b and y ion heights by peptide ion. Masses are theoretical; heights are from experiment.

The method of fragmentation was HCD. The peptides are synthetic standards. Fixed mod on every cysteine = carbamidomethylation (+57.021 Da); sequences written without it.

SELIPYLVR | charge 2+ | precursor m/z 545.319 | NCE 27
[175.119,1] y1
[217.082,29] b2
[324.197,8] y5++
[330.166,55] b3
[380.739,1] y6++
[443.250,6] b4
[550.335,1] y4
[647.388,100] y5
[760.472,12] y6
[873.556,13] y7

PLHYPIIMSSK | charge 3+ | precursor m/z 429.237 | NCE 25
[147.113,36] y1
[211.144,26] b2
[234.145,39] y2
[256.137,6] b4++
[283.154,4] y5++
[304.663,34] b5++
[321.177,30] y3
[348.203,43] b3
[361.205,22] b6++
[388.223,36] y7++
[452.217,69] y4
[483.267,12] b8++
[511.266,62] b4
[538.284,4] y9++
[565.301,100] y5
[608.319,15] b5
[678.385,21] y6
[721.403,48] b6
[775.438,22] y7
[834.487,5] b7

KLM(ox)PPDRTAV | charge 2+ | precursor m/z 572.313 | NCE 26
[389.222,33] b3
[451.724,11] y8++
[755.405,100] y7
[902.440,22] y8
[1015.524,22] y9

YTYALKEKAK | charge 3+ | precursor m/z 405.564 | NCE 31
[147.113,39] y1
[218.150,16] y2
[265.118,52] b2
[302.195,6] y5++
[346.245,14] y3
[358.737,17] y6++
[394.255,50] y7++
[428.182,2] b3
[475.287,34] y4
[475.787,86] y8++
[526.311,100] y9++
[603.382,42] y5
[716.466,41] y6
[787.504,59] y7
[950.567,2] y8

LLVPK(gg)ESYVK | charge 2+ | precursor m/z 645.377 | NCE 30
[147.113,5] y1
[227.175,71] b2
[246.181,2] y2
[326.244,6] b3
[482.759,100] y7++
[496.277,3] y4
[532.293,32] y8++
[625.319,4] y5
[867.457,4] y6
[964.510,93] y7
[1063.578,21] y8

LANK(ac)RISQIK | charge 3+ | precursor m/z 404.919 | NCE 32
[147.113,19] y1
[185.128,6] b2
[260.197,9] y2
[313.193,1] b5++
[372.740,1] y6++
[457.793,5] y7++
[475.287,5] y4
[477.280,1] b8++
[514.814,42] y8++
[550.333,100] y9++
[588.372,3] y5
[625.378,4] b5
[744.473,2] y6
[914.578,2] y7
[953.553,10] b8